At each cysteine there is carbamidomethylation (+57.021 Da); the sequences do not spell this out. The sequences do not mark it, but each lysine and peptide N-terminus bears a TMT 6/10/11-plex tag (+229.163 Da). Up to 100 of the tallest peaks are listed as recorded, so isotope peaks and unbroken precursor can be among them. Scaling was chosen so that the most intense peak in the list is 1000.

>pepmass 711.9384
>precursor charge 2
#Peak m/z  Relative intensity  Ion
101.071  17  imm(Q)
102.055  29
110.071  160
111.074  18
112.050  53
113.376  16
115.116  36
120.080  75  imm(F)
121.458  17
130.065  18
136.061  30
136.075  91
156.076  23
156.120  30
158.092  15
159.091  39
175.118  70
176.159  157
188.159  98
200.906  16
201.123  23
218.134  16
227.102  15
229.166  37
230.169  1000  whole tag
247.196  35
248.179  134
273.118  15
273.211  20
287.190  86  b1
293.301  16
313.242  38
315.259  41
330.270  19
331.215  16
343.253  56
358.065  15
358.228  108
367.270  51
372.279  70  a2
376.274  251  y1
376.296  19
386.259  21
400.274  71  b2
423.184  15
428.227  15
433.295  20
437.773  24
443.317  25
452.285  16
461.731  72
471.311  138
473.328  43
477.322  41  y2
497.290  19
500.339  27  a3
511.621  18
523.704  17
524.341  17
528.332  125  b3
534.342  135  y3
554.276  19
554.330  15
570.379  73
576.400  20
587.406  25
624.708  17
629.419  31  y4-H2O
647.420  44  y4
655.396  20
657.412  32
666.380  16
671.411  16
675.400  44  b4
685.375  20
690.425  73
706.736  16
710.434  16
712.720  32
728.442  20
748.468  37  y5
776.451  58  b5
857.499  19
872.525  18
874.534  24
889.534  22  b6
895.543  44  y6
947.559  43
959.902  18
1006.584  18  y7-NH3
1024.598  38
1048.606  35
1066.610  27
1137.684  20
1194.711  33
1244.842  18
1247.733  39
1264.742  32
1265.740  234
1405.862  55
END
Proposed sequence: GLQFTLGTK (0.99)
Elemental formula: C60[13C]8H113N13[15N]2O17; Intensity explained: 41%; Bonds covered: 8 of 8; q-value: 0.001; Observed mass: 1421.862 Da

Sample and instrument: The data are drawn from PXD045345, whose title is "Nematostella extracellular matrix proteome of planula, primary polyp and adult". Sample organism: Nematostella vectensis. Conditions of this sample: material: decellularized mesoglea (extracellular matrix). Proteins were subjected to digestion with trypsin. MS/MS acquired on Q Exactive.